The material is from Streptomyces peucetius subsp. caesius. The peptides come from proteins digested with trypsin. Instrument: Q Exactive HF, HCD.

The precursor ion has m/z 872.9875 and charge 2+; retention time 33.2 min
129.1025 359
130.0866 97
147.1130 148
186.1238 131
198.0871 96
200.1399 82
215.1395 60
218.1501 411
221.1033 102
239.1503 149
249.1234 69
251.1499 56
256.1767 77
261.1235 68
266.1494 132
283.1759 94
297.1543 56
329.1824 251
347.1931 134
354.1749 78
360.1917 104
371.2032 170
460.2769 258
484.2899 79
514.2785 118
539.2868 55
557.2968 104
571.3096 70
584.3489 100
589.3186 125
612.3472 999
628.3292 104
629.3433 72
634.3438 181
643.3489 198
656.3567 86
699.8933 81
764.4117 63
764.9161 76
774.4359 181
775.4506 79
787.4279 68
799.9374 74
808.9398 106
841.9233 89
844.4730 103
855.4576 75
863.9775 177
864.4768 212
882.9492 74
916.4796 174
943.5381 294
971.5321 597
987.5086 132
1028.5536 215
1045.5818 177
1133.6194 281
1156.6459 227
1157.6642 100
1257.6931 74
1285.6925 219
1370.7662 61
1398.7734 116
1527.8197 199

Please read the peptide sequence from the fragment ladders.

Neutral mass 1743.960 Da (precursor m/z 872.9875, 2+).

Series: y; read from: C-terminus; start: water plus a proton (19.018):
y1 147.1130: +128.0952 = K
y2 218.1501: +71.0371 = A
y3 347.1931: +129.0430 = E
y4 460.2769: +113.0838 = L/I
y5 589.3186: +129.0417 = E
y7 774.4359: +185.1173 = maybe G + K; order not shown
y 1133.6194: +359.1835 = a gap, not read here
Difference between MH+ and the last y ion: 611.35 = a gap, not read here

b ladder, starting at 1.007 for a proton, read from the N-terminus:
b2 256.1767: +255.1694 = maybe R + V; order not shown
b3 371.2032: +115.0265 = D
b4 484.2899: +113.0867 = L/I
b5 612.3472: +128.0573 = Q
b 971.5321: +359.1849 = a gap, not read here
b 1028.5536: +57.0215 = G
b 1156.6459: +128.0923 = K
b 1285.6925: +129.0466 = E
b 1398.7734: +113.0809 = L/I
b 1527.8197: +129.0463 = E
Spacing between the final b ion and MH+ minus water: 199.14 = maybe A + K; order not shown

From these steps alone: [255.1694 Da]DLQ[359.1849 Da]GKELEAK. Any L could be I.

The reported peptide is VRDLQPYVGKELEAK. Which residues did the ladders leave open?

255.1694 Da is VR, whose residues add up to 255.170.
359.1849 Da is PYV, whose residues add up to 359.185.
Whole peptide: calculated 1743.952 Da, measured 1743.960.

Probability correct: 99%
Matched peaks: 612.35 b5, 971.53 b8, 218.15 y2, 129.10 y1-H2O, 943.54 a8, 1133.62 y10, 460.28 y4, 329.18 y3-H2O, 1156.65 b10, 1285.69 b11, 1028.55 b9, 864.48 p-NH3++, 1527.82 b13, 643.35 b11++, 634.34 b11-H2O++, 774.44 y7, 863.98 p-H2O++, 371.20 b3, 239.15 b2-NH3, 147.11 y1, 347.19 y3, 186.12 int. GK, 589.32 y5, 1398.77 b12, 360.19 int. PYV, 584.35 a5, 130.09 y1-NH3, 200.14 y2-H2O, 699.89 b12++, 484.29 b4, 354.17 b3-NH3, 256.18 b2, 764.92 b13++ M+1, 799.94 b14++, 1257.69 a11, 571.31 y5-H2O, 261.12 int. PY, 764.41 b13++